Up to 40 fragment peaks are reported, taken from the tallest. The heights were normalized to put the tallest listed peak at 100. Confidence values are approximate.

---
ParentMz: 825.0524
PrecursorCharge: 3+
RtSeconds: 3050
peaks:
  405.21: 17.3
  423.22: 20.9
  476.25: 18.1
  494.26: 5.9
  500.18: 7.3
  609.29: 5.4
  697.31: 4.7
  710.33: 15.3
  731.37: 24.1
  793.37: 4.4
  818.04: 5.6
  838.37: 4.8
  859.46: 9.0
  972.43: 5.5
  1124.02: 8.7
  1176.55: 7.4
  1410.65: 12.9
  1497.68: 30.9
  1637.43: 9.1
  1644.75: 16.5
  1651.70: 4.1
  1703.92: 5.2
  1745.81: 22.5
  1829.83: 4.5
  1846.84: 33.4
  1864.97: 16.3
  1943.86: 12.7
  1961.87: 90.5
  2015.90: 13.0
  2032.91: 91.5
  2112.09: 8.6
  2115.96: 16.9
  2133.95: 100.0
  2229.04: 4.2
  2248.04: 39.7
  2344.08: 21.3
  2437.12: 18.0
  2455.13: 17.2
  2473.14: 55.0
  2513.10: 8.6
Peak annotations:
ion	m/z
y7	731.37
y8	859.46
y11	1176.55
y13	1410.65
y14	1497.68
y15	1644.75
y16	1745.81
y17	1846.84
y18	1961.87
y19	2032.91
y20	2133.95
y21(2+)	1124.02
y22	2344.08
y13-17(2+)	697.31
y18-18	1943.86
y18-18(2+)	972.43
y20-18	2115.96
y21-18	2229.04
b4-18	423.22
b5-18	494.26
b6-18	609.29
b7-18	710.33
precursor	2473.14
Likeliest peptide: EPITADTTFSSFSDDKPTSNQGK
Assignment confidence: 99%
Mods: none | Elemental formula: C105H161N27O42 | Calculated monoisotopic mass: 2472.1292 Da | Bonds covered: 13 of 22 | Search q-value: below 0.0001 | Stretches of unproven order: S11-F12, S13-D15, P17-K23

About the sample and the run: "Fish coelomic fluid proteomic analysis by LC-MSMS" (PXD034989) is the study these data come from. enzyme=trypsin. Note that the instrument was timsTOF Pro.